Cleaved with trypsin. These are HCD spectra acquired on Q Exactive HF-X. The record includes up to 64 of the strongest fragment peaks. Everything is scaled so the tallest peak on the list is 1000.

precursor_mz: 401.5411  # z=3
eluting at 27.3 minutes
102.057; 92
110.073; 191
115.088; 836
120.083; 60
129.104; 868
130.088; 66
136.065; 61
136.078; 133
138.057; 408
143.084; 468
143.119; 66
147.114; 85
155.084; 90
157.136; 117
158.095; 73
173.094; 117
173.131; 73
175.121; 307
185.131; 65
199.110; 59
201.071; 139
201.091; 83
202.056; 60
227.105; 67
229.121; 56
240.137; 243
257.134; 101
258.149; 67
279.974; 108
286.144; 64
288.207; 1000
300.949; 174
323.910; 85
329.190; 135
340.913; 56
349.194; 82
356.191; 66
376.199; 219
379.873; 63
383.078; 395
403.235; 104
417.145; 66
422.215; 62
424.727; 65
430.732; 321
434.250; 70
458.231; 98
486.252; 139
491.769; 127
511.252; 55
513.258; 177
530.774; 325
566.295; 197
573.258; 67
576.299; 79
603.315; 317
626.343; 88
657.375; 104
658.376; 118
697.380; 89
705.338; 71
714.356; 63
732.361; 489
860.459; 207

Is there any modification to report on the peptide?
No modification to report.

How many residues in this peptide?
Length: 11 residues.

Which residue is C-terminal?
R = arginine.

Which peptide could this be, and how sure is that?
AAAEKEAEDLR, probability 0.90

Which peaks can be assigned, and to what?
102.057 E immonium | 115.088 a2 | 143.084 b2 | 158.095 y1-NH3 | 173.094 internal AE-CO | 175.121 y1 | 201.091 internal AE | 229.121 internal DL | 240.137 internal EK-H2O | 258.149 internal EK | 288.207 y2 | 403.235 y3 | 422.215 y7-NH3 2+ | 430.732 y7 2+ | 458.231 internal AEKE | 486.252 y8-H2O 2+ | 530.774 y9 2+ | 566.295 y10 2+ | 603.315 y5 | 714.356 y6-H2O | 732.361 y6 | 860.459 y7

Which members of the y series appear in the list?
y1, y2, y3, y5, y6, y7, y9 and y10.